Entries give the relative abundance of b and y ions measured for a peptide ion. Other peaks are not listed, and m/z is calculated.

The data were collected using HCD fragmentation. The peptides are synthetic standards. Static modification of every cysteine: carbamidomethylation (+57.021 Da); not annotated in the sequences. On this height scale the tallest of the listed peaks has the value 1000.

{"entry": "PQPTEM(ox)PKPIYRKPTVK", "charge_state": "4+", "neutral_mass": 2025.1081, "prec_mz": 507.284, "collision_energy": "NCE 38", "mz_values": [147.1128,226.1186,246.1812,444.2816,551.3426,601.0062,615.3901,663.9164,737.4341,801.9554,852.4793,891.5411,1101.6779], "intensity_values": [595,1000,114,85,440,336,101,388,231,112,284,107,598], "annotation": ["y1","b2","y2","y4","y9++","y15+++","y10++","y11++","y12++","y13++","y14++","y7","y9"]}

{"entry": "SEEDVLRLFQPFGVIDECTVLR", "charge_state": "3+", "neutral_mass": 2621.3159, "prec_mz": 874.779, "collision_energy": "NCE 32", "mz_values": [175.1190,217.0819,288.2030,346.1245,387.2714,415.2061,461.1514,471.7482,488.3191,503.2553,560.2198,609.3117,648.3497,703.3608,759.8830,777.3923,829.4050,892.4193,942.4891,1005.5034,1032.0590,1089.5575,1104.5718,1161.5933,1203.6279,1217.6161,1308.6616,1405.7144], "intensity_values": [234,443,124,68,61,71,121,74,65,52,74,89,273,230,127,459,222,986,287,1000,82,340,206,583,55,941,139,445], "annotation": ["y1","b2","y2","b3","y3","b7++","b4","b8++","y4","y8++","b5","b10++","y5","y12++","b13++","y6","b7","y7","b8","y8","y17++","b9","y9","y10","y20++","b10","y11","y12"]}

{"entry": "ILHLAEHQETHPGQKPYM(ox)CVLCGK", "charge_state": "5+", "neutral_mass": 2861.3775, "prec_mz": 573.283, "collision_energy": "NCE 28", "mz_values": [147.1128,204.1343,227.1754,364.1649,364.2343,368.6777,407.7321,437.2264,477.2490,477.3184,518.5806,536.2827,564.2669,572.2534,576.3174,597.9495,636.3009,640.9637,655.3360,683.6499,700.3302,728.8409,729.3362,736.3480,777.3673,796.0294,833.7241], "intensity_values": [56,27,110,51,147,30,49,36,105,26,1000,45,170,65,49,56,58,66,210,42,45,116,117,71,263,109,93], "annotation": ["y1","y2","b2","y3","b3","y6++","b7++","b11+++","y4","b4","y13+++","b9++","y14+++","y9++","y5","y15+++","y10++","y16+++","b11++","y17+++","y11++","y12++","y18+++","y6","y13++","y20+++","y21+++"]}

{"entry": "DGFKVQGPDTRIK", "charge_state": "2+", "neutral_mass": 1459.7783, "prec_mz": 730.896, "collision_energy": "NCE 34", "mz_values": [147.1128,173.0557,260.1969,320.1241,416.2980,448.2191,507.2906,517.3456,547.2875,571.3380,601.3016,632.3726,644.8723,657.8437,673.3830,675.3461,729.4254,732.3675,786.4468,914.5054,944.4472,1013.5738,1141.6688], "intensity_values": [242,30,46,138,42,123,54,1000,443,257,69,20,47,34,242,126,193,32,720,580,63,604,75], "annotation": ["y1","b2","y2","b3","y3","b4","y9++","y4","b5","y10++","b11++","y5","y11++","b12++","y12++","b6","y6","b7","y7","y8","b9","y9","y10"]}

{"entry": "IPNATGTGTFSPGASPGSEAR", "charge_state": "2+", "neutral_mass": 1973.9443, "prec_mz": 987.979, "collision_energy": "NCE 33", "mz_values": [175.1190,211.1441,246.1561,325.1870,375.1987,396.2242,462.2307,464.7278,497.2718,519.2521,554.2933,616.3049,655.3409,703.3369,712.3624,774.3741,813.4101,831.3955,928.4483,931.4374,960.4785,1015.4803,1047.5105,1144.5634,1162.5487,1263.5964,1320.6179,1359.6539,1421.6655,1478.6870,1579.7347,1650.7719,1764.8147], "intensity_values": [86,133,188,196,31,215,38,25,104,47,49,473,40,270,21,56,36,78,1000,129,21,476,36,12,306,173,373,12,169,447,264,96,89], "annotation": ["y1","b2","y2","b3","y3","b4","y4","y10++","b5","y5","b6","y6","b7","y7","b8","y8","b9","y9","y10","y20++","b10","y11","b11","b12","y12","y13","y14","b15","y15","y16","y17","y18","y19"]}

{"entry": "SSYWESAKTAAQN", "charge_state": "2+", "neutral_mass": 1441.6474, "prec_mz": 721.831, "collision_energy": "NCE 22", "mz_values": [133.0608,175.0713,261.1194,332.1565,338.1347,524.2140,553.2673,591.7749,634.7990,653.2566,655.8042,740.2886,790.4053,811.3257,919.4479,1040.4684,1105.5272,1111.5055,1182.5426,1310.6012], "intensity_values": [285,68,492,222,304,428,223,213,253,428,951,135,1000,121,857,170,440,426,614,165], "annotation": ["y1","b2","y2","y3","b3","b4","y10++","b11++","y11++","b5","b12++","b6","y8","b7","y9","b9","y10","b10","b11","b12"]}

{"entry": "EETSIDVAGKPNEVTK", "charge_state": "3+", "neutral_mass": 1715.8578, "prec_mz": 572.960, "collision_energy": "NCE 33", "mz_values": [147.1128,248.1605,259.0925,344.1872,347.2289,360.1401,408.2347,436.7455,472.2640,476.2715,521.7982,564.2826,579.3117,590.3144,635.8537,679.3698,687.3672,729.8936,794.4149,815.4622,872.4836,943.5208,1042.5891,1157.6161], "intensity_values": [161,238,167,38,73,12,47,125,517,17,378,30,1000,27,517,487,776,405,30,62,336,361,62,102], "annotation": ["y1","y2","b2","y6++","y3","b3","y7++","y8++","y9++","y4","y10++","b11++","y11++","y5","y12++","y13++","y6","y14++","y15++","y7","y8","y9","y10","y11"]}

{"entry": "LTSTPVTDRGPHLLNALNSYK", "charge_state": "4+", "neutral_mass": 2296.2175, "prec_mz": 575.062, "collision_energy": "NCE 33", "mz_values": [147.1128,199.1077,215.1390,310.1761,397.2082,494.9440,511.2511,563.2986,599.9917,624.3351,631.8280,632.3427,666.0252,688.3701,695.0359,695.3723,728.7184,741.9124,799.4259,809.4152,837.4521,849.9497,899.4839,922.4993,948.0103,998.5342,1035.5834,1172.6422], "intensity_values": [181,17,327,89,98,12,175,18,12,106,50,1000,112,19,50,262,45,240,66,331,15,417,196,257,829,38,103,12], "annotation": ["y1","y3++","b2","y2","y3","y13+++","y4","b11++","y16+++","y5","b12++","y17+++","y18+++","b13++","y19+++","y6","y20+++","y13++","y14++","y7","b16++","y15++","y16++","y8","y17++","y18++","y9","y10"]}

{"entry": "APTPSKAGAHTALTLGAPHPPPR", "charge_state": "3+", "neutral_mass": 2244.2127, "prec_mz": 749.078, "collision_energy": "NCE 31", "mz_values": [169.0972,270.1448,350.6981,466.2773,545.7856,602.3276,603.3362,700.3889,828.4475,832.4550,941.5316,988.5449,1039.0687,1042.5792], "intensity_values": [319,222,293,1000,298,303,228,972,889,258,340,588,172,471], "annotation": ["b2","b3","y6++","y4","b12++","b13++","y5","y6","y8","y17++","y9","y20++","y21++","y10"]}

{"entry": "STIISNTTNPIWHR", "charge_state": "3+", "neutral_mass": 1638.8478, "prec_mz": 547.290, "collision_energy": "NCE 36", "mz_values": [175.1190,189.0870,302.1711,312.1779,354.7007,411.7221,415.2551,498.2572,512.7698,569.7913,611.3412,613.3073,669.8493,708.3940,822.4370,923.4846,1024.5323,1138.5752,1225.6073], "intensity_values": [298,201,53,197,87,18,11,415,36,35,97,96,35,1000,343,270,125,67,175], "annotation": ["y1","b2","b3","y2","y5++","y6++","b4","y3","y8++","y9++","y4","y10++","y11++","y5","y6","y7","y8","y9","y10"]}